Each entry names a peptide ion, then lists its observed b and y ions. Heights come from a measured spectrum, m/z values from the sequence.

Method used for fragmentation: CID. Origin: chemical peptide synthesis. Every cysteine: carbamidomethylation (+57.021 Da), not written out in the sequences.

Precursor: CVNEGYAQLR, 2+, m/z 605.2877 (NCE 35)
peak(175.119, 24) "y1";
peak(260.106, 198) "b2";
peak(288.203, 108) "y2";
peak(354.195, 1) "y6^2";
peak(374.149, 123) "b3";
peak(416.262, 165) "y3";
peak(418.717, 3) "y7^2";
peak(475.738, 42) "y8^2";
peak(487.299, 420) "y4";
peak(503.192, 235) "b4";
peak(525.272, 15) "y9^2";
peak(560.213, 46) "b5";
peak(650.362, 162) "y5";
peak(707.383, 634) "y6";
peak(723.277, 104) "b6";
peak(794.314, 51) "b7";
peak(836.426, 230) "y7";
peak(922.372, 61) "b8";
peak(950.469, 999) "y8";
peak(1035.456, 68) "b9";
peak(1049.537, 8) "y9"

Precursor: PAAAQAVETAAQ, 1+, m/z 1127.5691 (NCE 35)
peak(390.198, 1) "y4";
peak(439.230, 120) "b5";
peak(510.267, 107) "b6";
peak(519.241, 7) "y5";
peak(609.336, 175) "b7";
peak(618.309, 7) "y6";
peak(689.346, 16) "y7";
peak(738.378, 272) "b8";
peak(817.405, 26) "y8";
peak(839.426, 250) "b9";
peak(888.442, 24) "y9";
peak(910.463, 495) "b10";
peak(959.479, 18) "y10";
peak(981.500, 999) "b11";
peak(1030.516, 6) "y11"

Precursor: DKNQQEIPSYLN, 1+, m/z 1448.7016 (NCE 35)
peak(409.208, 1) "y3";
peak(486.231, 33) "b4";
peak(496.240, 6) "y4";
peak(593.293, 148) "y5";
peak(614.289, 97) "b5";
peak(706.377, 94) "y6";
peak(743.332, 89) "b6";
peak(835.420, 6) "y7";
peak(856.416, 999) "b7";
peak(953.469, 52) "b8";
peak(963.478, 20) "y8";
peak(1040.501, 44) "b9";
peak(1091.537, 53) "y9";
peak(1203.564, 139) "b10";
peak(1205.580, 58) "y10";
peak(1316.648, 198) "b11";
peak(1333.675, 30) "y11"

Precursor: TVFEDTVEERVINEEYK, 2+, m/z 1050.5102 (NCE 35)
peak(310.176, 108) "y2";
peak(348.192, 22) "b3";
peak(439.219, 146) "y3";
peak(477.234, 40) "b4";
peak(568.261, 94) "y4";
peak(590.304, 16) "y9^2";
peak(592.261, 141) "b5";
peak(653.320, 11) "b11^2";
peak(682.304, 631) "y5";
peak(693.309, 53) "b6";
peak(704.359, 58) "y11^2";
peak(754.883, 577) "y12^2";
peak(766.883, 20) "b13^2";
peak(792.377, 72) "b7";
peak(795.388, 273) "y6";
peak(812.397, 292) "y13^2";
peak(831.404, 39) "b14^2";
peak(876.918, 262) "y14^2";
peak(894.457, 220) "y7";
peak(921.420, 87) "b8";
peak(950.452, 999) "y15^2";
peak(1179.600, 609) "y9";
peak(1206.564, 394) "b10";
peak(1305.632, 285) "b11";
peak(1308.643, 379) "y10";
peak(1407.711, 300) "y11";
peak(1418.716, 774) "b12";
peak(1508.759, 355) "y12";
peak(1532.759, 327) "b13";
peak(1623.786, 222) "y13";
peak(1661.802, 421) "b14";
peak(1752.829, 39) "y14";
peak(1790.844, 962) "b15";
peak(1899.897, 26) "y15";
peak(1953.908, 260) "b16"

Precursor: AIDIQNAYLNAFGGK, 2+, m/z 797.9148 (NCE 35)
peak(261.156, 140) "y3";
peak(300.155, 233) "b3";
peak(408.224, 243) "y4";
peak(413.239, 157) "b4";
peak(435.229, 1) "y8^2";
peak(479.261, 201) "y5";
peak(541.298, 155) "b5";
peak(591.799, 78) "y11^2";
peak(593.304, 621) "y6";
peak(648.341, 167) "y12^2";
peak(655.341, 174) "b6";
peak(705.854, 194) "y13^2";
peak(706.388, 724) "y7";
peak(726.378, 376) "b7";
peak(762.396, 42) "y14^2";
peak(869.452, 999) "y8";
peak(889.441, 291) "b8";
peak(940.489, 465) "y9";
peak(1002.525, 266) "b9";
peak(1054.532, 790) "y10";
peak(1116.568, 127) "b10";
peak(1182.590, 704) "y11";
peak(1187.605, 159) "b11";
peak(1295.674, 80) "y12";
peak(1334.674, 204) "b12";
peak(1391.695, 67) "b13";
peak(1410.701, 112) "y13";
peak(1448.717, 35) "b14"

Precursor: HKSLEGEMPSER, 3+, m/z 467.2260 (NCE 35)
peak(175.119, 38) "y1";
peak(177.100, 1) "b3^2";
peak(196.100, 1) "y3^2";
peak(233.642, 9) "b4^2";
peak(244.627, 258) "y4^2";
peak(266.161, 24) "b2";
peak(298.164, 31) "b5^2";
peak(304.162, 16) "y2";
peak(310.147, 86) "y5^2";
peak(326.674, 25) "b6^2";
peak(353.193, 13) "b3";
peak(374.668, 6) "y6^2";
peak(391.194, 234) "y3";
peak(391.196, 234) "b7^2";
peak(403.179, 15) "y7^2";
peak(456.716, 370) "b8^2";
peak(467.700, 1) "y8^2";
peak(488.246, 999) "y4";
peak(505.242, 31) "b9^2";
peak(524.242, 7) "y9^2";
peak(548.758, 9) "b10^2";
peak(567.758, 6) "y10^2";
peak(595.320, 59) "b5";
peak(613.280, 34) "b11^2";
peak(619.287, 171) "y5";
peak(631.806, 14) "y11^2";
peak(652.341, 30) "b6";
peak(748.329, 14) "y6";
peak(781.384, 95) "b7";
peak(805.351, 47) "y7";
peak(912.424, 75) "b8";
peak(934.393, 1) "y8";
peak(1009.477, 1) "b9";
peak(1096.509, 1) "b10";
peak(1134.510, 1) "y10"

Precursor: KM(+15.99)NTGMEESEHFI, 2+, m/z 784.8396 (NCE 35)
peak(276.138, 34) "b2";
peak(279.170, 41) "y2";
peak(340.149, 39) "b6^2";
peak(381.177, 39) "y6^2";
peak(390.181, 15) "b3";
peak(416.229, 69) "y3";
peak(469.191, 14) "b8^2";
peak(491.228, 71) "b4";
peak(511.218, 30) "y8^2";
peak(512.707, 37) "b9^2";
peak(545.272, 44) "y4";
peak(548.250, 51) "b5";
peak(577.229, 35) "b10^2";
peak(590.253, 21) "y10^2";
peak(632.304, 344) "y5";
peak(645.758, 526) "b11^2";
peak(647.274, 123) "y11^2";
peak(679.290, 83) "b6";
peak(719.292, 999) "b12^2";
peak(720.792, 361) "y12^2";
peak(761.346, 217) "y6";
peak(808.333, 39) "b7";
peak(890.389, 93) "y7";
peak(937.375, 125) "b8";
peak(1021.430, 50) "y8";
peak(1024.407, 52) "b9";
peak(1078.451, 116) "y9";
peak(1153.450, 103) "b10";
peak(1179.499, 42) "y10";
peak(1290.509, 41) "b11";
peak(1293.542, 107) "y11";
peak(1440.577, 81) "y12"

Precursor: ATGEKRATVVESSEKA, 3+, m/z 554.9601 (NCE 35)
peak(173.092, 49) "b2";
peak(174.100, 3) "y3^2";
peak(218.150, 127) "y2";
peak(230.114, 6) "b3";
peak(244.129, 3) "b5^2";
peak(261.132, 1) "y5^2";
peak(322.180, 18) "b6^2";
peak(347.193, 23) "y3";
peak(357.698, 26) "b7^2";
peak(359.156, 53) "b4";
peak(375.187, 27) "y7^2";
peak(408.222, 46) "b8^2";
peak(434.225, 61) "y4";
peak(457.756, 159) "b9^2";
peak(475.245, 14) "y9^2";
peak(487.251, 26) "b5";
peak(521.257, 277) "y5";
peak(571.812, 165) "b11^2";
peak(615.328, 110) "b12^2";
peak(643.352, 72) "b6";
peak(650.299, 520) "y6";
peak(652.862, 240) "y12^2";
peak(658.844, 138) "b13^2";
peak(714.389, 531) "b7";
peak(717.383, 52) "y13^2";
peak(723.365, 999) "b14^2";
peak(745.894, 663) "y14^2";
peak(749.368, 230) "y7";
peak(787.413, 227) "b15^2";
peak(796.418, 104) "y15^2";
peak(815.437, 31) "b8";
peak(848.436, 52) "y8";
peak(914.505, 78) "b9";
peak(949.484, 14) "y9";
peak(1013.574, 57) "b10";
peak(1020.521, 14) "y10";
peak(1142.616, 20) "b11";
peak(1176.622, 1) "y11";
peak(1229.648, 8) "b12";
peak(1316.680, 2) "b13";
peak(1445.723, 1) "b14"

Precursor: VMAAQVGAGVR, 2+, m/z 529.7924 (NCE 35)
peak(175.119, 316) "y1";
peak(230.137, 9) "y5^2";
peak(231.116, 282) "b2";
peak(274.187, 67) "y2";
peak(302.153, 172) "b3";
peak(331.209, 187) "y3";
peak(373.190, 152) "b4";
peak(379.219, 19) "y8^2";
peak(402.246, 158) "y4";
peak(414.738, 123) "y9^2";
peak(459.267, 808) "y5";
peak(480.258, 131) "y10^2";
peak(501.249, 341) "b5";
peak(558.336, 419) "y6";
peak(600.317, 369) "b6";
peak(657.339, 86) "b7";
peak(686.394, 352) "y7";
peak(728.376, 134) "b8";
peak(757.432, 296) "y8";
peak(785.397, 39) "b9";
peak(828.469, 999) "y9";
peak(884.466, 200) "b10";
peak(959.509, 24) "y10"

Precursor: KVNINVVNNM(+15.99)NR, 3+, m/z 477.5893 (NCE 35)
peak(145.085, 5) "y2^2";
peak(175.119, 35) "y1";
peak(228.152, 25) "b4^2";
peak(228.171, 25) "b2";
peak(275.624, 67) "y4^2";
peak(285.174, 48) "b5^2";
peak(289.162, 83) "y2";
peak(332.645, 194) "y5^2";
peak(334.708, 245) "b6^2";
peak(342.214, 41) "b3";
peak(382.179, 171) "y6^2";
peak(384.242, 898) "b7^2";
peak(436.197, 67) "y3";
peak(441.264, 140) "b8^2";
peak(455.298, 96) "b4";
peak(498.285, 59) "b9^2";
peak(550.240, 185) "y4";
peak(569.341, 164) "b5";
peak(571.803, 80) "b10^2";
peak(664.283, 999) "y5";
peak(668.409, 696) "b6";
peak(763.352, 91) "y6";
peak(767.477, 194) "b7";
peak(881.520, 30) "b8"

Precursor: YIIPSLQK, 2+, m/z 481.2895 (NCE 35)
peak(147.113, 7) "y1";
peak(275.171, 4) "y2";
peak(277.155, 680) "b2";
peak(343.216, 50) "y6^2";
peak(388.255, 3) "y3";
peak(390.239, 379) "b3";
peak(399.758, 1) "y7^2";
peak(475.287, 13) "y4";
peak(487.292, 1) "b4";
peak(572.340, 999) "y5";
peak(574.324, 31) "b5";
peak(685.424, 997) "y6";
peak(687.408, 14) "b6";
peak(798.508, 17) "y7";
peak(815.466, 19) "b7"

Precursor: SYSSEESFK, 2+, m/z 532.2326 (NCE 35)
peak(251.103, 239) "b2";
peak(294.181, 11) "y2";
peak(320.153, 7) "y5^2";
peak(338.135, 46) "b3";
peak(381.213, 27) "y3";
peak(407.185, 53) "y7^2";
peak(425.167, 8) "b4";
peak(488.717, 39) "y8^2";
peak(510.256, 102) "y4";
peak(554.209, 13) "b5";
peak(639.298, 74) "y5";
peak(683.252, 13) "b6";
peak(726.330, 133) "y6";
peak(770.284, 9) "b7";
peak(813.362, 999) "y7";
peak(917.352, 18) "b8";
peak(976.426, 3) "y8"

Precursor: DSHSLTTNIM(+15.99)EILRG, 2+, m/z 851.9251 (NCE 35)
peak(340.125, 69) "b3";
peak(345.224, 55) "y3";
peak(424.239, 37) "y7^2";
peak(427.157, 103) "b4";
peak(458.309, 112) "y4";
peak(481.260, 70) "y8^2";
peak(485.235, 35) "b9^2";
peak(540.241, 131) "b5";
peak(582.308, 65) "y10^2";
peak(587.351, 158) "y5";
peak(623.274, 254) "b11^2";
peak(641.289, 166) "b6";
peak(682.366, 133) "y12^2";
peak(734.387, 256) "y6";
peak(736.359, 207) "b13^2";
peak(742.337, 307) "b7";
peak(750.896, 554) "y13^2";
peak(794.412, 639) "y14^2";
peak(814.409, 999) "b14^2";
peak(847.471, 4) "y7";
peak(856.380, 23) "b8";
peak(961.514, 218) "y8";
peak(969.464, 143) "b9";
peak(1062.561, 323) "y9";
peak(1116.499, 74) "b10";
peak(1163.609, 584) "y10";
peak(1245.542, 98) "b11";
peak(1276.693, 181) "y11";
peak(1358.626, 71) "b12";
peak(1363.725, 190) "y12";
peak(1471.710, 32) "b13";
peak(1500.784, 21) "y13"